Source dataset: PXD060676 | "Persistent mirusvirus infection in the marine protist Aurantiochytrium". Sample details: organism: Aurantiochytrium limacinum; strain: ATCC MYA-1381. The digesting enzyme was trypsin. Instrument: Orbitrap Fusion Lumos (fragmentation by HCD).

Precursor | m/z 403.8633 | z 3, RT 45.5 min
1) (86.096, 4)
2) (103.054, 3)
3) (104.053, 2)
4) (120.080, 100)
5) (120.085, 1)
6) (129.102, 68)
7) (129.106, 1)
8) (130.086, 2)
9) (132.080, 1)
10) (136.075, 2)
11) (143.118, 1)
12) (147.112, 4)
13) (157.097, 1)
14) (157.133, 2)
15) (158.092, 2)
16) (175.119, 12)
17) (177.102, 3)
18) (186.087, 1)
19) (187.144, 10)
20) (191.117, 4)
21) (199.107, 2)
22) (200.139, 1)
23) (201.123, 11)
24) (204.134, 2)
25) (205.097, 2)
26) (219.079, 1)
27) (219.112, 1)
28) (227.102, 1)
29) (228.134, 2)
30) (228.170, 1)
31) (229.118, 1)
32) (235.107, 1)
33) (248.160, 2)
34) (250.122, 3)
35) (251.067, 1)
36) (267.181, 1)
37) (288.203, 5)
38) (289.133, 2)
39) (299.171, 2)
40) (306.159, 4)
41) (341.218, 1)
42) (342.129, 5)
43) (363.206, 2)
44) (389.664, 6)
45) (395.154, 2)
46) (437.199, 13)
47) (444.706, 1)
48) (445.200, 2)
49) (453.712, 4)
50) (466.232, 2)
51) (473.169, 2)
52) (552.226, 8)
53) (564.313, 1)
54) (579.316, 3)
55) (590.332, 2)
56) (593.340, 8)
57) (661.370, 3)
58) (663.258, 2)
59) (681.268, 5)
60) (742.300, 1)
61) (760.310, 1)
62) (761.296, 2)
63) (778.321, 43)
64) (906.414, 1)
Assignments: 120.08 is Imm-F, 129.10 is internal-GV-CO, 778.32 is y6, 437.20 is y3, 175.12 is y1, 552.23 is y4, 389.66 is y6++, 681.27 is y5, 342.13 is internal-PQ(+0.98)D, 453.71 is y7++, 306.16 is y2, 177.10 is a2, 205.10 is b2, 289.13 is y2-NH3, 158.09 is y1-NH3, 761.30 is y6-NH3, 663.26 is y5-H2O, 445.20 is y7-NH3++, 473.17 is internal-PQ(+0.98)DM, 199.11 is internal-PQ(+0.98)-CO, 104.05 is Imm-M, 228.17 is internal-VK, 227.10 is internal-PQ(+0.98), 906.41 is y7, 760.31 is y6-H2O, 157.10 is internal-GV, 444.71 is y7-H2O++
Peptide call: FGVKPQ(+0.98)DMMR
Match confidence: near certain, 99%
Calculated monoisotopic mass: 1208.5682 Da | Explained intensity: 75% | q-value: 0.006 | Measured neutral mass: 1208.568 Da | Order taken from the database: F1-G2